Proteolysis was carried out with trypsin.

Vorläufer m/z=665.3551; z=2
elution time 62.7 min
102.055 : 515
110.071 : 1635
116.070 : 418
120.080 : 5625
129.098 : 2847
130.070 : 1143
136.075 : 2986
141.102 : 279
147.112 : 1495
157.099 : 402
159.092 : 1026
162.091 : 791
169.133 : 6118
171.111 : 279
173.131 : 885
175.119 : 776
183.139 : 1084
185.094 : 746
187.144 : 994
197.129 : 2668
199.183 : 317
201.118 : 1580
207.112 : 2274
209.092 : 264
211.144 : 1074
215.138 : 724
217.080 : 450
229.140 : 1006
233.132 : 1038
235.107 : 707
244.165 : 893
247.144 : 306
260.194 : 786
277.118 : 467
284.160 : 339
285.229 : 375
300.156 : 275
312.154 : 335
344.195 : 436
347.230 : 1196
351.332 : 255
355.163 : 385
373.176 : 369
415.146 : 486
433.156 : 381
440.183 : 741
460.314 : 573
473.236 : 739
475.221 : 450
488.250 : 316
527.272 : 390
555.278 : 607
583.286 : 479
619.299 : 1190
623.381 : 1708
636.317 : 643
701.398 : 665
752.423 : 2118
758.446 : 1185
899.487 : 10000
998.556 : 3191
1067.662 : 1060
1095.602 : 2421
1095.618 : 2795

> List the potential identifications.
FSPVFEYLSLK, 99%

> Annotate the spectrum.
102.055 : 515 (Imm-E)
110.071 : 1635 (?)
116.070 : 418 (?)
120.080 : 5625 (Imm-F)
129.098 : 2847 (?)
130.070 : 1143 (?)
136.075 : 2986 (Imm-Y)
141.102 : 279 (?)
147.112 : 1495 (y1)
157.099 : 402 (internal SP-CO)
159.092 : 1026 (?)
162.091 : 791 (?)
169.133 : 6118 (internal PV-CO)
171.111 : 279 (?)
173.131 : 885 (?)
175.119 : 776 (?)
183.139 : 1084 (?)
185.094 : 746 (internal SP)
187.144 : 994 (?)
197.129 : 2668 (internal PV)
199.183 : 317 (?)
201.118 : 1580 (?)
207.112 : 2274 (a2)
209.092 : 264 (?)
211.144 : 1074 (?)
215.138 : 724 (?)
217.080 : 450 (?)
229.140 : 1006 (?)
233.132 : 1038 (?)
235.107 : 707 (b2)
244.165 : 893 (?)
247.144 : 306 (internal VF)
260.194 : 786 (y2)
277.118 : 467 (internal FE)
284.160 : 339 (internal SPV)
285.229 : 375 (?)
300.156 : 275 (?)
312.154 : 335 (?)
344.195 : 436 (internal PVF)
347.230 : 1196 (y3)
351.332 : 255 (?)
355.163 : 385 (?)
373.176 : 369 (?)
415.146 : 486 (?)
433.156 : 381 (?)
440.183 : 741 (internal FEY)
460.314 : 573 (y4)
473.236 : 739 (internal PVFE)
475.221 : 450 (?)
488.250 : 316 (?)
527.272 : 390 (?)
555.278 : 607 (?)
583.286 : 479 (?)
619.299 : 1190 (?)
623.381 : 1708 (y5)
636.317 : 643 (?)
701.398 : 665 (?)
752.423 : 2118 (y6)
758.446 : 1185 (?)
899.487 : 10000 (y7)
998.556 : 3191 (y8)
1067.662 : 1060 (?)
1095.602 : 2421 (y9)
1095.618 : 2795 (?)